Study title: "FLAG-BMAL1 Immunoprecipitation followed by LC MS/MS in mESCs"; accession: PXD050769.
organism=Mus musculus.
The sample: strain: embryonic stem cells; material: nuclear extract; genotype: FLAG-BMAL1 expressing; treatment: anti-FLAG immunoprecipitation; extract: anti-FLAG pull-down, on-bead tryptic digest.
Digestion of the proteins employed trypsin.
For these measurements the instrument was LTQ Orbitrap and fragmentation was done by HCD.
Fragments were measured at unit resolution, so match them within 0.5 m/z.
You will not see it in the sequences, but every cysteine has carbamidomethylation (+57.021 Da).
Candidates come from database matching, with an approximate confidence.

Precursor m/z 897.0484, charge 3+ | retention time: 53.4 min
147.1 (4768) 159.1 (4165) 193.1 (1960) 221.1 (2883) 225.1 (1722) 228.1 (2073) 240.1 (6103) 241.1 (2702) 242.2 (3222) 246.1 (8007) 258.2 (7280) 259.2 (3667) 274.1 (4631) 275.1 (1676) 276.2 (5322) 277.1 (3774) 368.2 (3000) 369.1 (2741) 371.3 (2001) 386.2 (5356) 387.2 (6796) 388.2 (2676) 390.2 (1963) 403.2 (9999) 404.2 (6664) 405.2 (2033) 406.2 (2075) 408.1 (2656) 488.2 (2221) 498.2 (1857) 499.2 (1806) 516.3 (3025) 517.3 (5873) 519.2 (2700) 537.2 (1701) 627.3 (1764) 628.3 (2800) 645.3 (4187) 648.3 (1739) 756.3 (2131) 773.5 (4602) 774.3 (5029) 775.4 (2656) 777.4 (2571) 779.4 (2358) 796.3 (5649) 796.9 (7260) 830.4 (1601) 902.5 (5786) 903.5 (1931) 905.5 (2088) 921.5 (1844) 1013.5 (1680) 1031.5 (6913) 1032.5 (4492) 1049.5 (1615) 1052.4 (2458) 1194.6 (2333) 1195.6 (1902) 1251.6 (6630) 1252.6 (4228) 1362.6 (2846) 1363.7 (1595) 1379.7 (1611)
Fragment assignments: 147.1 y1, 246.1 a2, 274.1 b2, 276.2 y2, 387.2 y6²⁺ or y3-NH3, 403.2 b3, 404.2 y3, 405.2 y3 isotope, 498.2 b4-H2O, 516.3 b4, 517.3 y4, 627.3 b5-H2O or y5-H2O, 628.3 y5-NH3 or b5-NH3, 645.3 y5 or b5, 756.3 b6-H2O or y6-NH3, 773.5 y6, 774.3 b6, 775.4 b6 isotope, 902.5 y7, 903.5 y7 isotope, 921.5 b7, 1013.5 y8-H2O, 1031.5 y8, 1032.5 y8 isotope, 1052.4 b8, 1194.6 y9, 1195.6 y9 isotope, 1251.6 y10, 1252.6 y10 isotope, 1362.6 y11-NH3, 1363.7 y11-NH3 isotope, 1379.7 y11
Match: CLELEEM[Oxidation]MEEQGYEEQQIQEK
Chance of being right: 0.70
Other possibilities: CLELEEMM[Oxidation]EEQGYEEQQIQEK, 0.30
The peaks do not settle the modification site.
Source protein: Serine/arginine repetitive matrix protein 2 (Srrm2, Q8BTI8)
Residues: 70-90
Organism: Mus musculus
Precursor neutral mass: 2688.123 Da